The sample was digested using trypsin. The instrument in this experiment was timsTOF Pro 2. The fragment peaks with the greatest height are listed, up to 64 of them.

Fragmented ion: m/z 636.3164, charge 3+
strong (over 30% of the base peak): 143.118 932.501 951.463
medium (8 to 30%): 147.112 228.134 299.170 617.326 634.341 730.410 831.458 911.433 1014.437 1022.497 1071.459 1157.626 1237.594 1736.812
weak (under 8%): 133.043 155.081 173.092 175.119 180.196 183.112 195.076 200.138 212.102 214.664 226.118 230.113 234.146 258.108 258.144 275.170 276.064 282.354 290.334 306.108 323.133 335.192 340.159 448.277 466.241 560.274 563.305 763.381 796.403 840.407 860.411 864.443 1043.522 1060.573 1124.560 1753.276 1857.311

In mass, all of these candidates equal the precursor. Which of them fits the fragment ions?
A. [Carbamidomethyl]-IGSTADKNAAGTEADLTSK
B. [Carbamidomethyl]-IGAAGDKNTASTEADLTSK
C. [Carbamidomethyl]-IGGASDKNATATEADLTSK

Option B.

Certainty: very likely
Peak annotations: a1+ = 143.118; y1+ = 147.112; int. TA-H2O = 155.081; int. TA = 173.092; a2+ = 200.138; b2+ = 228.134; y2+ = 234.146; b3+ = 299.170; y3+ = 335.192; y4+ = 448.277; y5+ = 563.305; y6+ = 634.341; y7+ = 763.381; y17++ = 840.407; y18-NH3++ = 860.411; y8+ = 864.443; y9+ = 951.463; y10+ = 1022.497; b11+ = 1043.522; y12+ = 1237.594; y18+ = 1736.812